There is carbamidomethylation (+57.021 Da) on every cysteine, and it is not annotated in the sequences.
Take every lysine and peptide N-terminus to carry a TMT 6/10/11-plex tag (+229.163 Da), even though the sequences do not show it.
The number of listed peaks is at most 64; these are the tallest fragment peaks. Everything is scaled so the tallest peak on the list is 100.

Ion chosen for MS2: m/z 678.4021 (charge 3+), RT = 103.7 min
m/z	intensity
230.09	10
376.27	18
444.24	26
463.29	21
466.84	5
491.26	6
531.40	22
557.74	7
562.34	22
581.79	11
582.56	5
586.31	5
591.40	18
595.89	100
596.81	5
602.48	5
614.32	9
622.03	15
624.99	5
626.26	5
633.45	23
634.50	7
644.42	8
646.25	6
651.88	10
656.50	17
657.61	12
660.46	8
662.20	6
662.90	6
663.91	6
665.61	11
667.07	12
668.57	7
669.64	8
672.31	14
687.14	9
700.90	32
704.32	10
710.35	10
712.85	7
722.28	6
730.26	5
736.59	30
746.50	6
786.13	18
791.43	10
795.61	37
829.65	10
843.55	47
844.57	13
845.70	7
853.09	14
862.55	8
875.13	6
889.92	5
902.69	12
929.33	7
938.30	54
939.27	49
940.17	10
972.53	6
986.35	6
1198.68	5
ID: VDMKEEPLAVSK (0.99)
Modified residues: only the fixed ones
Precursor mass error: -0.1 ppm
Intensity explained: 51%
Bonds covered: 10 of 11
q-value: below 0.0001
Taxon: Homo sapiens
Measured neutral mass: 2032.184 Da
Stretches of unproven order: M3-K4
Fragment annotation:
ion	m/z
b6²⁺	595.89
y6	843.55
y10²⁺	795.61
b8²⁺	700.90
b9²⁺	736.59
b2	444.24
y4	633.45
b5²⁺	531.40
y3	562.34
y2	463.29
b10²⁺	786.13
y1	376.27
y11²⁺	853.09
y6 13C	844.57
b11²⁺	829.65
b7²⁺	644.42
y4 13C	634.50
y5	746.50
y7	972.53
b4²⁺	466.84

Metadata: Organism of origin: Homo sapiens. Proteins were cut into peptides with trypsin. Fragment spectra were generated by CID and measured on Orbitrap Fusion. MS2 resolution: low (0.5 m/z tolerance).